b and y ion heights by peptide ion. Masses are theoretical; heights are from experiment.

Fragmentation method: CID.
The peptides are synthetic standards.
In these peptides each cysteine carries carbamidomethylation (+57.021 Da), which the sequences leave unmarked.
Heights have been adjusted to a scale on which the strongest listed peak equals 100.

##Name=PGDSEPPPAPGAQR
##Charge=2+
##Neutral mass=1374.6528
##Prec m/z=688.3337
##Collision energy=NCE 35
M/Z  Relative intensity  assignment
270.108  11  b(3)
357.140  3  b(4)
397.219  2  y(8)++
445.746  14  y(9)++
486.183  32  b(5)
528.289  14  y(5)
583.236  4  b(6)
680.289  4  b(7)
696.379  4  y(7)
793.432  10  y(8)
848.378  8  b(9)
890.484  100  y(9)
1019.527  2  y(10)
1106.559  2  y(11)

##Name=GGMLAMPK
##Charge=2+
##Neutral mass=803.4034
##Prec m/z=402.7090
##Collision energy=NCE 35
M/Z  Relative intensity  assignment
147.113  4  y(1)
244.166  51  y(2)
246.091  27  b(3)
345.688  61  y(6)++
359.175  41  b(4)
374.198  6  y(7)++
375.206  63  y(3)
430.212  35  b(5)
446.243  100  y(4)
559.327  74  y(5)
561.252  47  b(6)
658.305  3  b(7)
690.368  9  y(6)

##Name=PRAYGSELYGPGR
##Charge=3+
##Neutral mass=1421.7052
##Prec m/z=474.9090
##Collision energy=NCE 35
M/Z  Relative intensity  assignment
165.100  1  y(3)++
275.143  17  y(5)++
329.193  20  y(3)
331.685  10  y(6)++
381.182  13  b(7)++
386.215  73  y(4)
437.725  87  b(8)++
439.722  1  y(8)++
519.256  100  b(9)++
547.767  30  b(10)++
549.278  56  y(5)
549.764  13  y(10)++
624.804  1  b(12)++
632.315  2  b(6)
662.362  5  y(6)
663.333  1  y(12)++
761.358  15  b(7)
874.442  14  b(8)

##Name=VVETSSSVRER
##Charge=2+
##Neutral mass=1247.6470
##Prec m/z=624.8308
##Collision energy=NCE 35
M/Z  Relative intensity  assignment
175.119  2  y(1)
199.144  13  b(2)
304.162  7  y(2)
323.685  2  y(5)++
328.187  5  b(3)
367.201  6  y(6)++
410.717  9  y(7)++
429.234  3  b(4)
460.263  6  y(3)
461.241  100  y(8)++
473.254  2  b(9)++
516.266  51  b(5)
525.762  34  y(9)++
537.775  2  b(10)++
559.331  9  y(4)
575.297  28  y(10)++
603.298  28  b(6)
646.363  7  y(5)
733.395  7  y(6)
820.427  8  y(7)
921.475  7  y(8)
945.500  8  b(9)
1050.517  7  y(9)
1074.543  35  b(10)

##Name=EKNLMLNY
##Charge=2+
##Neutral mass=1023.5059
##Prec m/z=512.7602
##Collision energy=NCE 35
M/Z  Relative intensity  assignment
182.081  46  y(1)
258.145  3  b(2)
296.124  100  y(2)
365.202  1  b(6)++
372.188  3  b(3)
409.208  77  y(3)
422.223  20  b(7)++
448.239  1  y(7)++
485.272  31  b(4)
540.249  56  y(4)
616.312  26  b(5)
653.333  5  y(5)
729.396  33  b(6)
767.376  27  y(6)
843.439  38  b(7)
895.471  2  y(7)

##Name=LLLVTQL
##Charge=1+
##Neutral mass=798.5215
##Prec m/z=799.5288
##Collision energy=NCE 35
M/Z  Relative intensity  assignment
227.175  3  b(2)
260.160  2  y(2)
340.259  18  b(3)
361.208  32  y(3)
439.328  29  b(4)
460.277  16  y(4)
540.376  34  b(5)
573.361  24  y(5)
668.434  100  b(6)
686.445  5  y(6)

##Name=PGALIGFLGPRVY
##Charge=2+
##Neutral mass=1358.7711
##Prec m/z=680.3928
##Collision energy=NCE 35
M/Z  Relative intensity  assignment
226.119  14  b(3)
339.203  28  b(4)
452.287  25  b(5)
509.308  6  b(6)
534.303  26  y(4)
540.322  15  b(11)++
589.856  33  b(12)++
591.325  66  y(5)
656.377  14  b(7)
704.409  27  y(6)
769.461  32  b(8)
826.482  12  b(9)
851.477  21  y(7)
908.499  100  y(8)
1021.583  38  y(9)
1079.636  2  b(11)
1134.667  7  y(10)
1205.704  3  y(11)
1262.726  3  y(12)

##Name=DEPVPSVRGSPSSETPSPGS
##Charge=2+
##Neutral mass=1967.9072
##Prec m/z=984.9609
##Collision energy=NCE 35
M/Z  Relative intensity  assignment
342.130  4  b(3)
347.156  2  y(4)
441.198  7  b(4)
444.209  26  y(5)
545.257  15  y(6)
674.299  2  y(7)
712.836  2  b(14)++
724.351  5  b(7)
761.331  3  y(8)
763.360  3  b(15)++
764.866  100  y(16)++
811.886  2  b(16)++
848.363  1  y(9)
855.402  15  b(17)++
862.926  96  y(18)++
880.452  8  b(8)
903.929  3  b(18)++
927.447  9  y(19)++
932.440  17  b(19)++
937.474  3  b(9)
945.416  32  y(10)
1024.506  32  b(10)
1032.448  2  y(11)
1089.469  7  y(12)
1208.591  6  b(12)
1245.571  15  y(13)
1295.623  4  b(13)
1344.639  3  y(14)
1424.665  23  b(14)
1431.671  3  y(15)
1525.713  61  b(15)
1528.724  61  y(16)
1709.798  28  b(17)

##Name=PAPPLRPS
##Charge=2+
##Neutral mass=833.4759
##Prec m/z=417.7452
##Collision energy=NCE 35
M/Z  Relative intensity  assignment
169.097  3  b(2)
333.700  100  y(6)++
569.341  2  y(5)
666.393  11  y(6)

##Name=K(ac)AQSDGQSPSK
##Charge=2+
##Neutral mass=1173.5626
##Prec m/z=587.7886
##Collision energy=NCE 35
M/Z  Relative intensity  assignment
234.145  9  y(2)
242.150  53  b(2)
331.198  55  y(3)
370.208  39  b(3)
379.177  2  b(7)++
418.230  39  y(4)
457.241  9  b(4)
467.217  8  y(9)++
502.736  1  y(10)++
514.736  2  b(10)++
546.288  7  y(5)
572.267  34  b(5)
603.310  41  y(6)
629.289  4  b(6)
718.337  31  y(7)
757.348  19  b(7)
805.369  85  y(8)
844.380  27  b(8)
933.427  100  y(9)
1004.464  15  y(10)
1028.464  19  b(10)

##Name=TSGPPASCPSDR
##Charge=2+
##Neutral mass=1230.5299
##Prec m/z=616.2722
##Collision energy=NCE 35
M/Z  Relative intensity  assignment
343.161  2  b(4)
440.214  2  b(5)
445.195  4  y(8)++
474.231  20  y(4)
493.722  93  y(9)++
511.251  6  b(6)
522.232  100  y(10)++
565.748  6  y(11)++
598.283  31  b(7)
634.261  21  y(5)
721.293  19  y(6)
758.314  6  b(8)
792.331  4  y(7)
889.383  21  y(8)
942.399  1  b(10)
986.436  1  y(9)
1043.458  3  y(10)
1057.426  2  b(11)